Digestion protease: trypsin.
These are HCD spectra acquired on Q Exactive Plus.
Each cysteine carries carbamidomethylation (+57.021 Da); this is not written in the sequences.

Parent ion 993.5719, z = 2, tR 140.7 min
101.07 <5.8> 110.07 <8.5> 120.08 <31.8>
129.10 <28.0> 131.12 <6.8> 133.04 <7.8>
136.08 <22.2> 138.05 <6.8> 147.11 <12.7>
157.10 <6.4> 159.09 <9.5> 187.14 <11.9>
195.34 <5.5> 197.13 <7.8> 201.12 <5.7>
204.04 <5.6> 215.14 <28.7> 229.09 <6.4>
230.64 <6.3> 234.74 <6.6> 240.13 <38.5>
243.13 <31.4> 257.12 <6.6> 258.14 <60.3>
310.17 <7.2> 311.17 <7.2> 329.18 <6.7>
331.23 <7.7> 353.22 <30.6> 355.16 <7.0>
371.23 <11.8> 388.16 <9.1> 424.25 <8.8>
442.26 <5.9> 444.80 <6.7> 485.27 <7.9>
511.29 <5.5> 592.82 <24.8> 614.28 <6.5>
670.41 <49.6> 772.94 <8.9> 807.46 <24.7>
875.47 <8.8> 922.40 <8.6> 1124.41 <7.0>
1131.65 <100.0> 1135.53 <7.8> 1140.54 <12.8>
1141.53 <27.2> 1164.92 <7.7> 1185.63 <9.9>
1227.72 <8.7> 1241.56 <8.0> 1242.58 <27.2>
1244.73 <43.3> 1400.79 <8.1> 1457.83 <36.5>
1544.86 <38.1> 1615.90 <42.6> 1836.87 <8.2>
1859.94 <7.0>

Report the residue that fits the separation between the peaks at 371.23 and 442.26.
The residue mass of alanine (A) is 71.04, which matches the gap of 71.03.

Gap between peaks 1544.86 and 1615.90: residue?
For a gap of 71.04, the match is alanine (A), with residue mass 71.04.

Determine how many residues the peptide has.
It contains 20 residues.

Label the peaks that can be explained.
110.07: immonium H; 129.10: a2; 147.11: y1; 157.10: b2; 187.14: int(TI-CO); 197.13: int(TI-H2O); 201.12: y2-NH3; 215.14: int(TI); 240.13: b3-H2O; 243.13: int(EL); 258.14: b3; 329.18: int(IASG); 331.23: y3; 353.22: b4-H2O; 371.23: b4; 424.25: b5-H2O; 442.26: b5; 511.29: b6-H2O; 670.41: y6; 772.94: y15^2; 807.46: y7; 1131.65: y10; 1227.72: y11-NH3; 1244.73: y11; 1457.83: y14; 1544.86: y15; 1615.90: y16

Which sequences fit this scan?
GVTIASGGVLPNIHPELLAK
ID confidence: almost certain